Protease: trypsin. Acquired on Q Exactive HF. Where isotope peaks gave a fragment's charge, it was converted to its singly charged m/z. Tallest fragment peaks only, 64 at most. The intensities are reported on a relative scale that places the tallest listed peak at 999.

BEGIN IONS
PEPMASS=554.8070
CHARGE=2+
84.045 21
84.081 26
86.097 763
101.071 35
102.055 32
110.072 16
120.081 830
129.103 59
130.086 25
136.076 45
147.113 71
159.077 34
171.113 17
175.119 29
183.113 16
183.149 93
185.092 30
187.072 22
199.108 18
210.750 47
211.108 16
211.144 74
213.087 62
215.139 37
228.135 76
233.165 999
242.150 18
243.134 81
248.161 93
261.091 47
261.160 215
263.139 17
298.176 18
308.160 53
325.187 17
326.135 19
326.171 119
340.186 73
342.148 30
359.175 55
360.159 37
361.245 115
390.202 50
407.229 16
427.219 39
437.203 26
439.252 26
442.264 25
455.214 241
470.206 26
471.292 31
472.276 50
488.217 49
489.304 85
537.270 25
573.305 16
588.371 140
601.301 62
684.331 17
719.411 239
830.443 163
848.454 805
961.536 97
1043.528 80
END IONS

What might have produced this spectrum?
FIEMVQLTK (0.99)

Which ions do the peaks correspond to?
| m/z | ion |
|---|---|
| 147.113 | y1 |
| 248.161 | y2 |
| 361.245 | y3 |
| 489.304 | y4 |
| 588.371 | y5 |
| 719.411 | y6 |
| 848.454 | y7 |
| 961.536 | y8 |
| 261.160 | b2 |
| 390.202 | b3 |
| 129.103 | y1-H2O |
| 130.086 | y1-NH3 |
| 471.292 | y4-H2O |
| 472.276 | y4-NH3 |
| 830.443 | y7-H2O |
| 233.165 | a2 |
| 215.139 | internal LT |
| 228.135 | internal VQ |
| 242.150 | internal QL |
| 243.134 | internal IE |
| 261.091 | internal EM |
| 342.148 | internal EMV-H2O |
| 359.175 | internal MVQ |
| 360.159 | internal EMV |
| 442.264 | internal VQLT |
| 488.217 | internal EMVQ |
| 84.045 | imm E-H2O |
| 84.081 | imm K-NH3 |
| 86.097 | imm L/I |
| 101.071 | imm Q |
| 102.055 | imm E |
| 120.081 | imm F |

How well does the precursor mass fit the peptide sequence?
The m/z calculates to 554.8072, so the error is -0.3 ppm.